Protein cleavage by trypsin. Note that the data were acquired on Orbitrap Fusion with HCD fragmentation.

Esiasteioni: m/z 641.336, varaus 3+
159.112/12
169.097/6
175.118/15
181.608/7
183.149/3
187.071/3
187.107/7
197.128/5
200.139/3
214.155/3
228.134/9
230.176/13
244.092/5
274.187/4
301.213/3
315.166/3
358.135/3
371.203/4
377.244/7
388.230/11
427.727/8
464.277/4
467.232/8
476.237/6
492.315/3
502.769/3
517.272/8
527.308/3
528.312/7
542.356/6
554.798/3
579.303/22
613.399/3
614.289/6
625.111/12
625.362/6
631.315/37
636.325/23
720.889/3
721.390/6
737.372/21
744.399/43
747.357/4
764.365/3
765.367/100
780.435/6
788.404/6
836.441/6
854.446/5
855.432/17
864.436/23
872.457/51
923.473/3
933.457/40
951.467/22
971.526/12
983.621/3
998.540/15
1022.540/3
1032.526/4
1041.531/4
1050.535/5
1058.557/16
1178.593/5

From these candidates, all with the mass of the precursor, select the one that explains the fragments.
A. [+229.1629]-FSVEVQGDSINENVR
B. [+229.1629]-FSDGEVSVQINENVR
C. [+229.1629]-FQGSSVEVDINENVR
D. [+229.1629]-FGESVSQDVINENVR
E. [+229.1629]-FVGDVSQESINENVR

Answer: B

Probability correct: 99%
Fragment assignments:
b(5)	765.367
y(7)	872.457
y(6)	744.399
b(7)-H2O	933.457
y(5)	631.315
b(4)	636.325
b(6)	864.436
b(3)	579.303
b(7)	951.467
a(5)	737.372
y(7)-NH3	855.432
y(9)	1058.557
y(1)	175.118
int. VS-CO	159.112
y(8)	971.526
y(3)	388.230
int. VQ	228.134
y(4)	517.272
y(7)-H2O(2+)	427.727
b(1)	377.244
int. VS	187.107
int. VS-H2O	169.097
a(6)	836.441
y(5)-NH3	614.289
int. NE	244.092
y(7)-H2O	854.446
b(8)	1050.535
b(9)	1178.593
y(9)-NH3	1041.531
b(8)-H2O	1032.526
b(5)-H2O	747.357
b(2)	464.277
y(3)-NH3	371.203
y(2)	274.187
int. SVQ	315.166
int. NEN	358.135
a(7)	923.473
int. GE	187.071
int. VQ-CO	200.139
y(14)-H2O(2+)	764.365
a(8)	1022.540